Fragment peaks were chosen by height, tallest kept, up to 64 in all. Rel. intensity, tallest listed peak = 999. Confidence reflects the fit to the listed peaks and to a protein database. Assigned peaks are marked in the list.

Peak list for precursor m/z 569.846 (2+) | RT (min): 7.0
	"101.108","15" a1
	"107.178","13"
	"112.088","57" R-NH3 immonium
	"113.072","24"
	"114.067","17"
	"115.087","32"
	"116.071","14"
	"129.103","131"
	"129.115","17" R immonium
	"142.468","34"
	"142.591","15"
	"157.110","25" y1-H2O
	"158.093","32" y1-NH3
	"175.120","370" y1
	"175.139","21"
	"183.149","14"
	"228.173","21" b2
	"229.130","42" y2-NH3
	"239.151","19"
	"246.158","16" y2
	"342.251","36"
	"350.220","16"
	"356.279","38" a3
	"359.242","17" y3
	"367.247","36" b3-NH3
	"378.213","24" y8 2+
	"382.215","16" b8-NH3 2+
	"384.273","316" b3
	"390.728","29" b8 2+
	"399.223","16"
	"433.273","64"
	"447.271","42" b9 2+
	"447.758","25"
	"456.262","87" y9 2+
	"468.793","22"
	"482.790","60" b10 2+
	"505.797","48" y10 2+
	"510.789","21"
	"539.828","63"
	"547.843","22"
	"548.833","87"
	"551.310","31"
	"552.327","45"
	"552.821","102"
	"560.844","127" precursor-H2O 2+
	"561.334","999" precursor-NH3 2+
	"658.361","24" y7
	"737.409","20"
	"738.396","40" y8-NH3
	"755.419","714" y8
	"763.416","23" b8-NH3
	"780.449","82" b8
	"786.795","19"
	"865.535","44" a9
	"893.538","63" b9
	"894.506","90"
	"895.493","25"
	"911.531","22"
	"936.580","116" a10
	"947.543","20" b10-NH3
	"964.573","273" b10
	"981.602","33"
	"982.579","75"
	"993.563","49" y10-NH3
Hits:
1. KVRPGAGNIAR [99%]
PTMs: none; Calculated mass: 1137.6731 Da; Share of listed intensity explained: 77%; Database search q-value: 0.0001; Protein: Nicotinate-nucleotide--dimethylbenzimidazole phosphoribosyltransferase (cobT, A0A1M6EZJ1); Residues the ladder does not order: G5-N8

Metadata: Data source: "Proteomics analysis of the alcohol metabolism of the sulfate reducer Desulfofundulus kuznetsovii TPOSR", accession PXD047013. Sampled organism(s): Desulfofundulus sp. TPOSR. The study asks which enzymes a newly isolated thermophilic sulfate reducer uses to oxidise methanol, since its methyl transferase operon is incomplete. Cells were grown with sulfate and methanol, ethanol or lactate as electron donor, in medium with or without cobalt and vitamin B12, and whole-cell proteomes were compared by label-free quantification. Sample conditions: strain: TPOSR (DSM 110707); genome: GCF_011393055.1; material: cells; treatment: lactate (20 mM) as electron donor; time: mid-exponential phase. Cleavage enzyme: trypsin. These are HCD spectra acquired on Orbitrap Exploris 480.